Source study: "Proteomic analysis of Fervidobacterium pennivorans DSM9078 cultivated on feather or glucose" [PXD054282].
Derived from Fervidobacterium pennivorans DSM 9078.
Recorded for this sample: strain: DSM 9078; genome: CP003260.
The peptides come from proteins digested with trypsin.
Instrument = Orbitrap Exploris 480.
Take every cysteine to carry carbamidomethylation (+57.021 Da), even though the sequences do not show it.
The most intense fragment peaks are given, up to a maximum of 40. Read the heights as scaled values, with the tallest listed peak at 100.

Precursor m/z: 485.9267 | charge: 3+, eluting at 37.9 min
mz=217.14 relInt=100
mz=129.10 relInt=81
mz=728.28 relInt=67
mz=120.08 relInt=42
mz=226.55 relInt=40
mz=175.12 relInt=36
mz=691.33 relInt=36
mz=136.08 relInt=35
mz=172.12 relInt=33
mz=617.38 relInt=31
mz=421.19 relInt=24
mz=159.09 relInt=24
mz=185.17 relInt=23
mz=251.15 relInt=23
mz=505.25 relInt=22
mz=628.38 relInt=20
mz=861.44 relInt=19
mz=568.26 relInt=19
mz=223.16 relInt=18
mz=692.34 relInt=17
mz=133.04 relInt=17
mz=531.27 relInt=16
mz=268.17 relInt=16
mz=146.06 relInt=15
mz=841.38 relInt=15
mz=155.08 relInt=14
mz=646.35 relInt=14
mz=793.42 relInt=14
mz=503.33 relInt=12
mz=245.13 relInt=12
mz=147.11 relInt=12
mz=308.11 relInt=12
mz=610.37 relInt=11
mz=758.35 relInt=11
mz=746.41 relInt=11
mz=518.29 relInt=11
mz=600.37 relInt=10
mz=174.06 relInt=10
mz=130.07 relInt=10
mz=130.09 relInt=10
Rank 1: RSLGLTHWQAMR
Confidence: 0.85
Elemental formula: C63H102N22O16S | Theoretical neutral mass: 1454.7565 Da | Error: +1.2 ppm | Matched intensity: 15% | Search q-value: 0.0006 | Protein: Amino acid ABC transporter membrane protein, PAAT family (Ferpe_1207, H9UCQ2) | Residues: 122-133 | Organism: Fervidobacterium pennivorans
Marked peaks: y1 = 175.12, y4 = 505.25, y5 = 691.33, b6 = 628.38, b6-H2O = 610.37, W immonium = 159.09